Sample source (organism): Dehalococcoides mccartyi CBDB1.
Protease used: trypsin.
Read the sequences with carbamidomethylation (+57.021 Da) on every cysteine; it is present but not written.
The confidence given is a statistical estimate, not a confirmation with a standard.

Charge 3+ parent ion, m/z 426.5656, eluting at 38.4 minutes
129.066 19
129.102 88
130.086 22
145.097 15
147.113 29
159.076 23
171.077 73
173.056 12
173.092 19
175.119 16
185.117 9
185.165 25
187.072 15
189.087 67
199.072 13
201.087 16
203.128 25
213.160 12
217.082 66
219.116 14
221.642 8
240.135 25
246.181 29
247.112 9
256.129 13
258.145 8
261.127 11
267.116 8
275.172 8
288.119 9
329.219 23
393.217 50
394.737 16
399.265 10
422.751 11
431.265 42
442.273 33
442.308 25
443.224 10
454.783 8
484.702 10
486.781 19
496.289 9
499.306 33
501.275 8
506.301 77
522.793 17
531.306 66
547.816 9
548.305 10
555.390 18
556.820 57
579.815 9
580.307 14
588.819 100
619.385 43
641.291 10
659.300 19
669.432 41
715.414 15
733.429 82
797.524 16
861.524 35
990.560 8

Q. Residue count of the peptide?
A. It contains 11 residues.

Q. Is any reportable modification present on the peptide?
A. Yes, the peptide carries oxidation on M9.

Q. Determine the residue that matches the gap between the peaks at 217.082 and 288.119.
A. That is a gap of 71.037, so it matches alanine (A) (residue mass 71.037).

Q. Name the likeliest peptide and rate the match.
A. TDAEKNLLM(ox)VK
Match probability: 99%

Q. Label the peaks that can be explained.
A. {"147.113": "y1", "246.181": "y2", "393.217": "y3", "506.301": "y4", "619.385": "y5", "733.429": "y6", "861.524": "y7", "431.265": "y7++", "990.560": "y8", "531.306": "y9++", "588.819": "y10++", "217.082": "b2", "288.119": "b3", "659.300": "b6", "129.102": "y1-H2O", "130.086": "y1-NH3", "329.219": "y3-CH4SO", "555.390": "y5-CH4SO", "669.432": "y6-CH4SO", "797.524": "y7-CH4SO", "399.265": "y7-CH4SO++", "422.751": "y7-NH3++", "486.781": "y8-H2O++", "499.306": "y9-CH4SO++", "522.793": "y9-NH3++", "556.820": "y10-CH4SO++", "579.815": "y10-H2O++", "580.307": "y10-NH3++", "199.072": "b2-H2O", "641.291": "b6-H2O", "189.087": "a2", "159.076": "int. DA-CO", "173.092": "int. AE-CO", "187.072": "int. DA", "201.087": "int. AE", "219.116": "int. M(ox)V-CO", "240.135": "int. EK-H2O", "247.112": "int. M(ox)V", "258.145": "int. EK", "261.127": "int. LM(ox)", "443.224": "int. AEKN"}

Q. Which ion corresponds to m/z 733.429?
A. The ion at m/z 733.429 is y6, corresponding to the last 6 residues (NLLMVK), charge 1+.

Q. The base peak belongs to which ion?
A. That peak, m/z 588.819, is y10++: the last 10 residues (DAEKNLLMVK), charge 2+.